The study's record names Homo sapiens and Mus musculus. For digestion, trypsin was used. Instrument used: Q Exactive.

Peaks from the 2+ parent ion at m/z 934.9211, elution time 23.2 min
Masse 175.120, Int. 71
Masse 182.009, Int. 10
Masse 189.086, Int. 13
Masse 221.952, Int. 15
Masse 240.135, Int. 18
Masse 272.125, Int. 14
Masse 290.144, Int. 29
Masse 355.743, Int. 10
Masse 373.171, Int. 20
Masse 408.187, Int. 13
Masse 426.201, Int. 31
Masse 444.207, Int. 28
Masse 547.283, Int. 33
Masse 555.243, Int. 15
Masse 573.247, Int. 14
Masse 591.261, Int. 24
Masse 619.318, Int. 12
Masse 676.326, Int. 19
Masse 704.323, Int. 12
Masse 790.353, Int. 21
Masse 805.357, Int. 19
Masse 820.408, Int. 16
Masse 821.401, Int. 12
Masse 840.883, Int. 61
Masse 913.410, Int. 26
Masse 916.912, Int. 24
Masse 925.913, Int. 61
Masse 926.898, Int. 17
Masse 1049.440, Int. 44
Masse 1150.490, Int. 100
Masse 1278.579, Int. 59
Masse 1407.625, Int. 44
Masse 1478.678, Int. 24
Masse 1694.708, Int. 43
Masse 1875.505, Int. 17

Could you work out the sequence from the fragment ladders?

The uncharged mass of the precursor at m/z 934.9211 (2+) is 1867.828 Da.

From a start of water plus a proton (19.018), the y ions read from the C-terminal end:
y1 175.120: +156.102 = R
y2 290.144: +115.024 = D
y4 547.283: +257.139 = maybe E + K, or R + T; order not shown
y5 676.326: +129.043 = E
y6 805.357: +129.031 = E
y8 1049.440: +244.083 = maybe D + E, or M(+15.99) + P; order not shown
y9 1150.490: +101.050 = T
y10 1278.579: +128.089 = K
y11 1407.625: +129.046 = E
y12 1478.678: +71.053 = A
The last y ion falls 390.16 short of MH+, which corresponds to an unassigned stretch

b-ion series, N-terminus onward, starting at 1.007 (a proton):
b2 189.086: +188.079 = maybe G + M, or S + T; order not shown
b ion 591.261: +402.175 = an unassigned stretch
b ion 820.408: +229.147 = maybe K + T; order not shown
b ion 1694.708: +874.300 = an unassigned stretch
Delta (MH+ - H2O - last b): 156.12 = R

The complement of y 1478.678 lies 202.08 from b 189.086: maybe A + M, or C + V, or D + S, or T + T; order not shown

Result: [188.079 Da][202.08 Da]AEKT[244.083 Da]EE[257.139 Da]DR, incomplete where a mass is shown.

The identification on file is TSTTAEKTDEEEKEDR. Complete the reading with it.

TS accounts for the 188.079 gap (calc. 188.080).
TT accounts for the 202.08 gap (calc. 202.095).
DE accounts for the 244.083 gap (calc. 244.070).
KE accounts for the 257.139 gap (calc. 257.138).
Its calculated mass is 1867.828 Da, and the precursor gives 1867.828.

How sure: confident, 99%
Explained peaks:
1150.490 → y9
175.120 → y1
840.883 → y14++
925.913 → precursor-H2O++
1278.579 → y10
1049.440 → y8
1407.625 → y11
1694.708 → b15
547.283 → y4
290.144 → y2
444.207 → b5-H2O
591.261 → b6
1478.678 → y12
790.353 → b14++
373.171 → b4-H2O
676.326 → y5
805.357 → y6
820.408 → b8
272.125 → b3-H2O
573.247 → b6-H2O
189.086 → b2
704.323 → y11++